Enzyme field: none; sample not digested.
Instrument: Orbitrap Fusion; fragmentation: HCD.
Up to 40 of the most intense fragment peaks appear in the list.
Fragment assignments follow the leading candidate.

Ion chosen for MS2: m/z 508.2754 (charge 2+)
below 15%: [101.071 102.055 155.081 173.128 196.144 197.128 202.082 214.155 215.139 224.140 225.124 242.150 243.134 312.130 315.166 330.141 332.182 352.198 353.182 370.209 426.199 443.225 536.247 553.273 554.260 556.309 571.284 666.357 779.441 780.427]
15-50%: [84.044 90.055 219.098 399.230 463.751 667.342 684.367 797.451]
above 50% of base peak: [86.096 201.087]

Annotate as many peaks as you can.
ion	m/z
immonium E-H2O	84.044
immonium L/I	86.096
y1	90.055
a1	101.071
immonium E	102.055
y2-H2O	201.087
int. SN	202.082
a2	214.155
int. IE-CO	215.139
y2	219.098
b2-H2O	224.140
b2-NH3	225.124
b2	242.150
int. IE	243.134
int. QSN-H2O	312.130
int. SNI	315.166
int. QSN	330.141
y3	332.182
b3-H2O	352.198
b3-NH3	353.182
b3	370.209
int. LQSN	443.225
b5-H2O	553.273
b5-NH3	554.260
b5	571.284
b6-H2O	666.357
b6-NH3	667.342
b6	684.367
b7-H2O	779.441
b7-NH3	780.427
b7	797.451

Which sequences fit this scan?
QLQSNIIEA
Certainty: 99%

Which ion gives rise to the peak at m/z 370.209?
The signal at m/z 370.209 corresponds to b3, namely the first 3 residues (QLQ), charge 1+.

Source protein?
Translation initiation factor eIF2B subunit beta (EIF2B2, P49770), residues 128 to 136.

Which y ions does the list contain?
y1, y2 and y3.

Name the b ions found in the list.
b2, b3, b5, b6 and b7.